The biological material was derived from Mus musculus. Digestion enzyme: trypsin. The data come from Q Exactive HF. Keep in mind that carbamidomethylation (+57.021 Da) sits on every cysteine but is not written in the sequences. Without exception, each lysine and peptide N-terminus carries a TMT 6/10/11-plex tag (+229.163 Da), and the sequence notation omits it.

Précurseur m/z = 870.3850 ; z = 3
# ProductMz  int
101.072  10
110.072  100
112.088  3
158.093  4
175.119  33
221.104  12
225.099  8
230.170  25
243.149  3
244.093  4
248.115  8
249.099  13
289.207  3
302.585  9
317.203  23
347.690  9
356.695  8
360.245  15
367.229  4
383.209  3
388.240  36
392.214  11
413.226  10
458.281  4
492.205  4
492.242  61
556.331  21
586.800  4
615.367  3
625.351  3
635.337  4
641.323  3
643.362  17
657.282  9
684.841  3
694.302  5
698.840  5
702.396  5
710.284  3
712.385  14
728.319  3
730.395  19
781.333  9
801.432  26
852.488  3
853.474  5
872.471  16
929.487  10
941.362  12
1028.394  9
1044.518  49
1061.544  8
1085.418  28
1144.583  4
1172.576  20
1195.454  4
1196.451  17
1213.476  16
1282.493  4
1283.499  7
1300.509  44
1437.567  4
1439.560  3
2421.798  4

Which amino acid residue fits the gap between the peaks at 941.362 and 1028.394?
Observed 87.032, residue mass 87.032, matched to serine (S).

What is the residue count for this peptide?
Length: 24 residues.

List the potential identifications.
SAPASSAAGDQHSQGSCSSDSTER (confidence 99%)

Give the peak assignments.
175.12	y1
492.24	y4
694.30	y6
781.33	y7
941.36	y8
1028.39	y9
1085.42	y10
1213.48	y11
1300.51	y12
1437.57	y13
317.20	b1
388.24	b2
556.33	b4
643.36	b5
730.40	b6
801.43	b7
872.47	b8
929.49	b9
1044.52	b10
1172.58	b11
698.84	b13++
158.09	y1-NH3
1196.45	y11-NH3
1282.49	y12-H2O
710.28	y13-H2O++
625.35	b5-H2O
712.39	b6-H2O
289.21	a1
360.25	a2
615.37	a5
702.40	a6
1144.58	a11
225.10	int(HS)
244.09	int(DQ)
101.07	imm. Q
110.07	imm. H
112.09	imm. R-NH3
230.17	tag ion
1283.50	y12-H2O 13C